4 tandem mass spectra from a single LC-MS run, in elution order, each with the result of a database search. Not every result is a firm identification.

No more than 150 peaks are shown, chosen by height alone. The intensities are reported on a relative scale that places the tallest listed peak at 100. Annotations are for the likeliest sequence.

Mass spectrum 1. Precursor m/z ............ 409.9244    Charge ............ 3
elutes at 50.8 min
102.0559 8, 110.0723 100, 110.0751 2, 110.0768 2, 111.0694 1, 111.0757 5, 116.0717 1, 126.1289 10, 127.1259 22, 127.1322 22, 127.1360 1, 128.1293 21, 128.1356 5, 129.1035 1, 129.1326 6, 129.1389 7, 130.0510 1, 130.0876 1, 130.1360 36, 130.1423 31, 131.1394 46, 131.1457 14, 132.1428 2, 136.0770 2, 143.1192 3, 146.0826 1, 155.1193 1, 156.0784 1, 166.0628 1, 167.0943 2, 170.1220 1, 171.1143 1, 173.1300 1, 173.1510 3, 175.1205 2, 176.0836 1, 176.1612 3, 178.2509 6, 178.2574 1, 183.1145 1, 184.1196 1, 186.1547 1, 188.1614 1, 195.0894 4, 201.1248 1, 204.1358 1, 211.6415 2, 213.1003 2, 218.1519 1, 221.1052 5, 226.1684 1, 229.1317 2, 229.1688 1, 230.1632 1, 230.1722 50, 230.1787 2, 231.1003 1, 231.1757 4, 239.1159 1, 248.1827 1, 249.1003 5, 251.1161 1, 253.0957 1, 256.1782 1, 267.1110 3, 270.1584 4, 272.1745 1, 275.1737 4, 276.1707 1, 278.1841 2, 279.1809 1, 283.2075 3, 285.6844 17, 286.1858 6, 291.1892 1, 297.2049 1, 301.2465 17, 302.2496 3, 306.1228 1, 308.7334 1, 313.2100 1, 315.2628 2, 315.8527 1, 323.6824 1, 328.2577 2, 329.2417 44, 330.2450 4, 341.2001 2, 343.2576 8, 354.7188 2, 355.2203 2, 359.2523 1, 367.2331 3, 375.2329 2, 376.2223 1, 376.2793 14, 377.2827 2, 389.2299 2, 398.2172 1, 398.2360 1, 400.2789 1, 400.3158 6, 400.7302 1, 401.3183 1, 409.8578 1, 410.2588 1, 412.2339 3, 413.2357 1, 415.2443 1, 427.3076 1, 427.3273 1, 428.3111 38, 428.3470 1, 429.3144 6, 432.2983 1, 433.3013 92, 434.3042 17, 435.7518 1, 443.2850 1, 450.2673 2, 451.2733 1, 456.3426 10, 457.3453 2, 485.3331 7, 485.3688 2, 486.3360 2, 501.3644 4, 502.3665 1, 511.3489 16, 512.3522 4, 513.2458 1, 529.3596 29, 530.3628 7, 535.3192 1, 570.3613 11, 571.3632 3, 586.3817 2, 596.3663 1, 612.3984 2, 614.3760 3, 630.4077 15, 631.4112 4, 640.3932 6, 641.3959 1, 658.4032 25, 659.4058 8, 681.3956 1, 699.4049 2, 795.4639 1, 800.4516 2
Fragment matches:
* 376.2793 = y1 +K[TMT6plex]
* 433.3013 = y2 +G
* 570.3613 = y3 +H
* 285.6844 = y3^2
* 699.4049 = y4 +E
* 800.4516 = y5 +T
* 400.7302 = y5^2
* 450.2673 = y6^2 +V
* 329.2417 = b1 +[TMT6plex]-V
* 428.3111 = b2 +V
* 529.3596 = b3 +T
* 658.4032 = b4 +E
* 795.4639 = b5 +H
* 398.2360 = b5^2
* 359.2523 = y1-NH3
* 681.3956 = y4-H2O
* 341.2001 = y4-H2O^2
* 511.3489 = b3-H2O
* 640.3932 = b4-H2O
* 389.2299 = b5-H2O^2
* 301.2465 = a1
* 400.3158 = a2
* 501.3644 = a3
* 630.4077 = a4
* 167.0943 = int(HG-CO)
* 173.1300 = int(VT-CO)
* 183.1145 = int(VT-H2O)
* 195.0894 = int(HG)
* 201.1248 = int(VT)
* 231.1003 = int(TE)
* 239.1159 = int(EH-CO)
* 249.1003 = int(EH-H2O)
* 267.1110 = int(EH)
* 102.0559 = E immonium
* 110.0723 = H immonium
* 230.1722 = tag ion
* 126.1289 = tag reporter
* 127.1259 = tag reporter
* 127.1322 = tag reporter
* 127.1360 = tag reporter
* 128.1293 = tag reporter
* 128.1356 = tag reporter
* 129.1326 = tag reporter
* 129.1389 = tag reporter
* 130.1360 = tag reporter
* 130.1423 = tag reporter
* 131.1394 = tag reporter
* 131.1457 = tag reporter
* 132.1428 = tag reporter isotope
* 231.1757 = tag ion isotope
* 286.1858 = y3^2 isotope
* 302.2496 = a1 isotope
* 330.2450 = b1 isotope
* 377.2827 = y1 isotope
* 401.3183 = a2 isotope
* 429.3144 = b2 isotope
* 434.3042 = y2 isotope
* 502.3665 = a3 isotope
* 512.3522 = b3-H2O isotope
* 530.3628 = b3 isotope
* 571.3632 = y3 isotope
* 631.4112 = a4 isotope
* 641.3959 = b4-H2O isotope
* 659.4058 = b4 isotope
Proposed sequence: [TMT6plex]-VVTEHGK[TMT6plex], 0.99
Formula: C49[13C]8H96N12[15N]2O15 | Backbone bonds with an ion: 6 of 6

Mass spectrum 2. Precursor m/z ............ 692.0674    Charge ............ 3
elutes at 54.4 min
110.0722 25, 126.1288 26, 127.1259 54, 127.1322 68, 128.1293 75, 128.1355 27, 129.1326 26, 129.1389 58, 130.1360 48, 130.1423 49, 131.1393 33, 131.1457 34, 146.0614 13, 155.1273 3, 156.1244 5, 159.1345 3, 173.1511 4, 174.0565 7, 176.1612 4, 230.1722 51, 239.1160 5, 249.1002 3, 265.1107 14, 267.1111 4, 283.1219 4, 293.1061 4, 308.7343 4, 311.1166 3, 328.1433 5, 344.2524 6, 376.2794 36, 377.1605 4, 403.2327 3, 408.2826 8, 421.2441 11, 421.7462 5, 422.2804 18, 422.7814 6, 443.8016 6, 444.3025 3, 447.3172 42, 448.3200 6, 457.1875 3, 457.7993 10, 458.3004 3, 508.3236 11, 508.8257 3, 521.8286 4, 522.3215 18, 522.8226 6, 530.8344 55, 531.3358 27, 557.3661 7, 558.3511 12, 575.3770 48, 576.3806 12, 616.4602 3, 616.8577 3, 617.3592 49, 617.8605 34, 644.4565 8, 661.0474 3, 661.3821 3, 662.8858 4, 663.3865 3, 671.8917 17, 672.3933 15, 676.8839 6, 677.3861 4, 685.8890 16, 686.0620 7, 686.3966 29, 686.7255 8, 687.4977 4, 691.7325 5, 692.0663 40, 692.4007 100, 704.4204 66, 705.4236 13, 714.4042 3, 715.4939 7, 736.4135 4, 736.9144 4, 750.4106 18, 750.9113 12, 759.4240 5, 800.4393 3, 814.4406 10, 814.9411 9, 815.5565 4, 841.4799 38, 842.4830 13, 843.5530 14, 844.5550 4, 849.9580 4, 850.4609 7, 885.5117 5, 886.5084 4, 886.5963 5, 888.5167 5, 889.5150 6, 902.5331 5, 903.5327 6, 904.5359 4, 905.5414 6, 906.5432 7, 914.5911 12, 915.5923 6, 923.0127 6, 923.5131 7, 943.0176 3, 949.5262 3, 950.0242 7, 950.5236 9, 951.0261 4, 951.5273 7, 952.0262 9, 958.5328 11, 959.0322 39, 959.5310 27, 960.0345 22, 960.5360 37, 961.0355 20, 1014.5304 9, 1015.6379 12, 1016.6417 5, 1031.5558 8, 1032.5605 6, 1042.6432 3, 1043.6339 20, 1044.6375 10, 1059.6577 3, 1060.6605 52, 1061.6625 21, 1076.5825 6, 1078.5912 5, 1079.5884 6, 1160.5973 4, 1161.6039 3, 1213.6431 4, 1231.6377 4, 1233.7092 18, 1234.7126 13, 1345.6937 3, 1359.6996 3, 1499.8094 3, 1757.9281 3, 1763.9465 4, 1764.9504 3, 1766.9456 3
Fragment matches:
* 376.2794 = y1 +K[TMT6plex]
* 447.3172 = y2 +A
* 575.3770 = y3 +Q
* 704.4204 = y4 +E
* 841.4799 = y5 +H
* 421.2441 = y5^2
* 1031.5558 = y6 +W[Trp->Kynurenin]
* 1160.5973 = y7 +E
* 1231.6377 = y8 +A
* 1359.6996 = y9 +Q
* 644.4565 = b2 +[TMT6plex]-GK[TMT6plex]
* 715.4939 = b3 +A
* 843.5530 = b4 +Q
* 422.2804 = b4^2
* 914.5911 = b5 +A
* 457.7993 = b5^2
* 1043.6339 = b6 +E
* 522.3215 = b6^2
* 1233.7092 = b7 +W[Trp->Kynurenin]
* 617.3592 = b7^2
* 685.8890 = b8^2 +H
* 1499.8094 = b9 +E
* 750.4106 = b9^2
* 814.4406 = b10^2 +Q
* 849.9580 = b11^2 +A
* 557.3661 = y3-H2O
* 558.3511 = y3-NH3
* 1014.5304 = y6-NH3
* 676.8839 = b8-H2O^2
* 616.4602 = a2
* 687.4977 = a3
* 815.5565 = a4
* 886.5963 = a5
* 1015.6379 = a6
* 686.0620 = prec-H2O^3
* 686.3966 = prec-NH3^3
* 692.0663 = prec^3
* 239.1160 = int(HE-CO)
* 249.1002 = int(HE-H2O)
* 267.1111 = int(HE)
* 328.1433 = int(W[Trp->Kynurenin]H)
* 457.1875 = int(EW[Trp->Kynurenin]H)
* 110.0722 = H immonium
* 230.1722 = tag ion
* 126.1288 = tag reporter
* 127.1259 = tag reporter
* 127.1322 = tag reporter
* 128.1293 = tag reporter
* 128.1355 = tag reporter
* 129.1326 = tag reporter
* 129.1389 = tag reporter
* 130.1360 = tag reporter
* 130.1423 = tag reporter
* 131.1393 = tag reporter
* 131.1457 = tag reporter
* 421.7462 = y5^2 isotope
* 422.7814 = b4^2 isotope
* 448.3200 = y2 isotope
* 458.3004 = b5^2 isotope
* 522.8226 = b6^2 isotope
* 576.3806 = y3 isotope
* 617.8605 = b7^2 isotope
* 677.3861 = b8-H2O^2 isotope
* 686.7255 = prec-NH3^3 isotope
* 705.4236 = y4 isotope
* 750.9113 = b9^2 isotope
* 814.9411 = b10^2 isotope
* 842.4830 = y5 isotope
* 844.5550 = b4 isotope
* 850.4609 = b11^2 isotope
* 915.5923 = b5 isotope
* 1016.6417 = a6 isotope
* 1032.5605 = y6 isotope
* 1044.6375 = b6 isotope
* 1161.6039 = y7 isotope
* 1234.7126 = b7 isotope
Proposed sequence: [TMT6plex]-GK[TMT6plex]AQAEW[Trp->Kynurenin]HEQAK[TMT6plex], 0.90
Formula: C83[13C]12H151N22[15N]3O26 | Backbone bonds with an ion: 10 of 11

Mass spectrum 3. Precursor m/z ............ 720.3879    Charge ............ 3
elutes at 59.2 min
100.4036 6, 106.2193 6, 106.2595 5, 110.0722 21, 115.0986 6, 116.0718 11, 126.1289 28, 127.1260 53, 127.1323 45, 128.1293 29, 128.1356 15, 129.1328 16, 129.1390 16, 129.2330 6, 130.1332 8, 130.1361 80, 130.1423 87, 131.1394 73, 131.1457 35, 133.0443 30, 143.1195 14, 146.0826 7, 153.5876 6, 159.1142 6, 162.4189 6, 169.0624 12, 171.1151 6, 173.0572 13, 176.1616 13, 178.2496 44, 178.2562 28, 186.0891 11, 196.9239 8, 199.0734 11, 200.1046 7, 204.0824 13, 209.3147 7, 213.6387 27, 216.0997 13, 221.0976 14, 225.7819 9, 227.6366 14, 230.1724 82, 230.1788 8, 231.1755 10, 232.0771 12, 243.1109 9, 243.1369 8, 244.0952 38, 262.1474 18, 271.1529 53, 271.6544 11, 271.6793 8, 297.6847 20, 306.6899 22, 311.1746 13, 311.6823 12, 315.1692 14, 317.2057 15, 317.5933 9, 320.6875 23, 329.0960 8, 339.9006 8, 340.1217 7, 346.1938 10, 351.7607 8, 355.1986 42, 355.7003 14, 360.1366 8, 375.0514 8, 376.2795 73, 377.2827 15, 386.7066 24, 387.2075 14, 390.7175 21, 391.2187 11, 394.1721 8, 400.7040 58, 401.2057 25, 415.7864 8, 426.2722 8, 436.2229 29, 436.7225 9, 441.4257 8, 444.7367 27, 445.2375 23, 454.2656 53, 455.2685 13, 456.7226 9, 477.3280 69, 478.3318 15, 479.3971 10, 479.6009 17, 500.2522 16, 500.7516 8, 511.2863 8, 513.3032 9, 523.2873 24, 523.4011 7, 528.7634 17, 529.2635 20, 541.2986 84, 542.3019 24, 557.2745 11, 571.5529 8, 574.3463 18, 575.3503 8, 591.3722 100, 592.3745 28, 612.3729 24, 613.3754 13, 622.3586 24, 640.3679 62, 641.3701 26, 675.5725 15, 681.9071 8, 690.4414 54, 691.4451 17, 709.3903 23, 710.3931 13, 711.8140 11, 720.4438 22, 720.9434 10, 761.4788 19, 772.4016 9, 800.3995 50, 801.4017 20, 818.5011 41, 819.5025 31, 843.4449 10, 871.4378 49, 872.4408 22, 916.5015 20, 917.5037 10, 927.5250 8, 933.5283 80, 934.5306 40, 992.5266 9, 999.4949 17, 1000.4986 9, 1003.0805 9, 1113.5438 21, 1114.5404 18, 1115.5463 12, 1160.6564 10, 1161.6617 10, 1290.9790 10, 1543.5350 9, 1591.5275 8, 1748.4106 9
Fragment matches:
* 376.2795 = y1 +K[TMT6plex]
* 477.3280 = y2 +T
* 591.3722 = y3 +N
* 690.4414 = y4 +V
* 761.4788 = y5 +A
* 818.5011 = y6 +G
* 933.5283 = y7 +N[Deamidated]
* 1160.6564 = y10 +GGI
* 317.2057 = b1 +[TMT6plex]-S
* 454.2656 = b2 +H
* 227.6366 = b2^2
* 541.2986 = b3 +S
* 271.1529 = b3^2
* 640.3679 = b4 +V
* 320.6875 = b4^2
* 800.3995 = b5 +C[Carbamidomethyl]
* 400.7040 = b5^2
* 871.4378 = b6 +A
* 436.2229 = b6^2
* 999.4949 = b7 +Q
* 500.2522 = b7^2
* 528.7634 = b8^2 +G
* 1113.5438 = b9 +G
* 557.2745 = b9^2
* 574.3463 = y3-NH3
* 916.5015 = y7-NH3
* 523.2873 = b3-H2O
* 262.1474 = b3-H2O^2
* 622.3586 = b4-H2O
* 311.6823 = b4-H2O^2
* 426.2722 = a2
* 513.3032 = a3
* 612.3729 = a4
* 772.4016 = a5
* 843.4449 = a6
* 143.1195 = int(GI-CO)
* 171.1151 = int(GI)
* 173.0572 = int(N[Deamidated]G)
* 186.0891 = int(QG)
* 200.1046 = int(AQ)
* 204.0824 = int(C[Carbamidomethyl]A-CO)
* 216.0997 = int(NT)
* 232.0771 = int(C[Carbamidomethyl]A)
* 243.1109 = int(QGG)
* 244.0952 = int(N[Deamidated]GA)
* 315.1692 = int(VNT)
* 360.1366 = int(C[Carbamidomethyl]AQ)
* 110.0722 = H immonium
* 133.0443 = C(cam) immonium
* 230.1724 = tag ion
* 126.1289 = tag reporter
* 127.1260 = tag reporter
* 127.1323 = tag reporter
* 128.1293 = tag reporter
* 128.1356 = tag reporter
* 129.1328 = tag reporter
* 129.1390 = tag reporter
* 130.1332 = tag reporter
* 130.1361 = tag reporter
* 130.1423 = tag reporter
* 131.1394 = tag reporter
* 131.1457 = tag reporter
* 231.1755 = tag ion isotope
* 271.6544 = b3^2 isotope
* 377.2827 = y1 isotope
* 401.2057 = b5^2 isotope
* 436.7225 = b6^2 isotope
* 455.2685 = b2 isotope
* 478.3318 = y2 isotope
* 500.7516 = b7^2 isotope
* 529.2635 = b8^2 isotope
* 542.3019 = b3 isotope
* 575.3503 = y3-NH3 isotope
* 592.3745 = y3 isotope
* 613.3754 = a4 isotope
* 641.3701 = b4 isotope
* 691.4451 = y4 isotope
* 801.4017 = b5 isotope
* 819.5025 = y6 isotope
* 872.4408 = b6 isotope
* 917.5037 = y7-NH3 isotope
* 934.5306 = y7 isotope
* 1000.4986 = b7 isotope
* 1114.5404 = b9 isotope
* 1115.5463 = b9 2nd isotope
* 1161.6617 = y10 isotope
Proposed sequence: [TMT6plex]-SHSVC[Carbamidomethyl]AQGGIN[Deamidated]GAVNTK[TMT6plex], 0.90
Formula: C84[13C]8H153N25[15N]2O30S | Backbone bonds with an ion: 16 of 16

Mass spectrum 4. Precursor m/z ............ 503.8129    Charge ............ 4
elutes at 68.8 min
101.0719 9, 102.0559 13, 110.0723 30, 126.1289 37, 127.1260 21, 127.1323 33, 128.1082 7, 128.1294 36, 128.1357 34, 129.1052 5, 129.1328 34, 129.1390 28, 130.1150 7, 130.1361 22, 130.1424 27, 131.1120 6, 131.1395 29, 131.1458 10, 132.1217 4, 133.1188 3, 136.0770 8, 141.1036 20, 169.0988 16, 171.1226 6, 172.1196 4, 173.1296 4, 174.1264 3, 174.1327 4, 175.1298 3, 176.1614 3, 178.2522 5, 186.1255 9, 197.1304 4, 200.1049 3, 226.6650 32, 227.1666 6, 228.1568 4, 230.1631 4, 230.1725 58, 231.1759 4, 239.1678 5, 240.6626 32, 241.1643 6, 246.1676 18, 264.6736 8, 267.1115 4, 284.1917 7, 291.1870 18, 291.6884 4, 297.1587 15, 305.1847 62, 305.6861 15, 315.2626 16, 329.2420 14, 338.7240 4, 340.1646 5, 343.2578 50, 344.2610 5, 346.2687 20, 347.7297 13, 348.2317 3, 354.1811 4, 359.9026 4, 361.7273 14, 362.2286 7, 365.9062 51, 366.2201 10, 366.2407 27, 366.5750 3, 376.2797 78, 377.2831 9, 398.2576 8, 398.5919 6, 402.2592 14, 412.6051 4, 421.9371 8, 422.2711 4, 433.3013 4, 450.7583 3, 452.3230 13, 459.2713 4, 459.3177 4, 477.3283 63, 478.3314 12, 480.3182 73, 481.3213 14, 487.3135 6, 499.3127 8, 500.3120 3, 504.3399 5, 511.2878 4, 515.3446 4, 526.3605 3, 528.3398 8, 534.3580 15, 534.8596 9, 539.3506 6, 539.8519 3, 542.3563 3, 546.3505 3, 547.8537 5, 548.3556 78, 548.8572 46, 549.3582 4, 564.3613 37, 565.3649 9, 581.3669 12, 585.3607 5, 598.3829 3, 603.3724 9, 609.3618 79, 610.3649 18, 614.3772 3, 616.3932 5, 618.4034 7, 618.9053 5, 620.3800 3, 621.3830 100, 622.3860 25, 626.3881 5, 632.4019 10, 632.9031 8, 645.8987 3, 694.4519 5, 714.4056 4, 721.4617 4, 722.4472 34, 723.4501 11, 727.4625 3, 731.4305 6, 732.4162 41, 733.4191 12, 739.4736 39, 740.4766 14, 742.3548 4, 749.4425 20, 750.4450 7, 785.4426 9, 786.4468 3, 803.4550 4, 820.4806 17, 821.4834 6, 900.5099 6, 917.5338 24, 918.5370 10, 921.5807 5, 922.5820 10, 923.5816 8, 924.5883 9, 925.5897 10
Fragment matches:
* 376.2797 = y1 +K[TMT6plex]
* 477.3283 = y2 +T
* 239.1678 = y2^2
* 564.3613 = y3 +S
* 621.3830 = y4 +G
* 749.4425 = y5 +Q
* 820.4806 = y6 +A
* 645.8987 = y8^2 +K[TMT6plex]P[Oxidation]
* 343.2578 = b1 +[TMT6plex]-L
* 480.3182 = b2 +H
* 240.6626 = b2^2
* 609.3618 = b3 +E
* 305.1847 = b3^2
* 722.4472 = b4 +L
* 361.7273 = b4^2
* 398.2576 = b6^3 +K[TMT6plex]P[Oxidation]
* 632.4019 = b7^2 +A
* 421.9371 = b7^3
* 459.3177 = y2-H2O
* 230.1631 = y2-H2O^2
* 546.3505 = y3-H2O
* 603.3724 = y4-H2O
* 731.4305 = y5-H2O
* 732.4162 = y5-NH3
* 366.2201 = y5-H2O^2
* 803.4550 = y6-NH3
* 315.2626 = a1
* 452.3230 = a2
* 581.3669 = a3
* 694.4519 = a4
* 499.3127 = prec-H2O^4
* 200.1049 = int(AQ)
* 267.1115 = int(HE)
* 542.3563 = int(K[TMT6plex]P[Oxidation]A)
* 101.0719 = Q immonium
* 102.0559 = E immonium
* 110.0723 = H immonium
* 230.1725 = tag ion
* 126.1289 = tag reporter
* 127.1260 = tag reporter
* 127.1323 = tag reporter
* 128.1294 = tag reporter
* 128.1357 = tag reporter
* 129.1328 = tag reporter
* 129.1390 = tag reporter
* 130.1361 = tag reporter
* 130.1424 = tag reporter
* 131.1395 = tag reporter
* 131.1458 = tag reporter
* 231.1759 = tag ion isotope
* 241.1643 = b2^2 isotope
* 305.6861 = b3^2 isotope
* 344.2610 = b1 isotope
* 362.2286 = b4^2 isotope
* 377.2831 = y1 isotope
* 398.5919 = b6^3 isotope
* 422.2711 = b7^3 isotope
* 478.3314 = y2 isotope
* 481.3213 = b2 isotope
* 565.3649 = y3 isotope
* 610.3649 = b3 isotope
* 622.3860 = y4 isotope
* 632.9031 = b7^2 isotope
* 723.4501 = b4 isotope
* 733.4191 = y5-NH3 isotope
* 750.4450 = y5 isotope
* 821.4834 = y6 isotope
Proposed sequence: [TMT6plex]-LHELK[TMT6plex]P[Oxidation]AQGSTK[TMT6plex], 0.45

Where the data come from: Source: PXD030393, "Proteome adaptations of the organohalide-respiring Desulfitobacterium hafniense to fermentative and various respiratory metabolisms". The sample comes from Desulfitobacterium hafniense DCB-2. Recorded for this sample: strain: DCB-2; material: cells; extract: OFF-Gel peptide fraction; fraction: 09. Proteolysis was carried out with trypsin. The measurements used Orbitrap Fusion Lumos as the mass spectrometer and HCD for fragmentation.